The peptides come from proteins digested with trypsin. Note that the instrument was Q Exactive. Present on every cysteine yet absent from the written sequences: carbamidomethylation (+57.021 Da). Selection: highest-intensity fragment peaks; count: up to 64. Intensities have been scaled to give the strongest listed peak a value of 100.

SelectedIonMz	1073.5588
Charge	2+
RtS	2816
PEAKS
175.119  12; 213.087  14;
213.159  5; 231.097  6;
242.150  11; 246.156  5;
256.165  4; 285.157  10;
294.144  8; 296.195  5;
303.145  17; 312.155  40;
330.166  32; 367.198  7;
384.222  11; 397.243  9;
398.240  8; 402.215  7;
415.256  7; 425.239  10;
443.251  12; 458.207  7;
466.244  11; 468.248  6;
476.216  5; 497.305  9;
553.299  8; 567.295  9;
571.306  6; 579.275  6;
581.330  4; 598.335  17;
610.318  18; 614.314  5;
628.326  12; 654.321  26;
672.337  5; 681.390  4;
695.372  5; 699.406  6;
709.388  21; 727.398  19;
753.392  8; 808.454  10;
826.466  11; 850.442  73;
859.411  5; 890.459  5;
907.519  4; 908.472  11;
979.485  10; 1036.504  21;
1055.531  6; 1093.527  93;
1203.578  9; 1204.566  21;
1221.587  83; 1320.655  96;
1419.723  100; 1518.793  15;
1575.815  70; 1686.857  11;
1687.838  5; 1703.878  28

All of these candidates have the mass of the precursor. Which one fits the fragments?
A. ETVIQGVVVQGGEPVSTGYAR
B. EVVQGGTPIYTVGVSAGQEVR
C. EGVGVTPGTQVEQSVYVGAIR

Chosen: A (ETVIQGVVVQGGEPVSTGYAR). b and y ions that find a matching peak: 22 for A, 1 for B and 1 for C.

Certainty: 0.99
Peak identities: 175.119 (y1), 213.087 (b2-H2O), 213.159 (internal VI), 231.097 (b2), 242.150 (internal IQ), 246.156 (y2), 256.165 (internal GVV), 285.157 (internal QGV), 312.155 (b3-H2O), 330.166 (b3), 384.222 (internal QGVV), 398.240 (internal VIQG), 415.256 (a4), 425.239 (b4-H2O), 443.251 (b4), 466.244 (y4), 553.299 (b5-H2O), 571.306 (b5), 610.318 (b6-H2O), 628.326 (b6), 654.321 (y6), 699.406 (a7), 709.388 (b7-H2O), 727.398 (b7), 753.392 (y7), 808.454 (b8-H2O), 826.466 (b8), 850.442 (y8), 907.519 (b9-H2O), 979.485 (y9), 1036.504 (y10), 1093.527 (y11), 1203.578 (y12-H2O), 1204.566 (y12-NH3), 1221.587 (y12), 1320.655 (y13), 1419.723 (y14), 1518.793 (y15), 1575.815 (y16), 1686.857 (y17-NH3), 1703.878 (y17)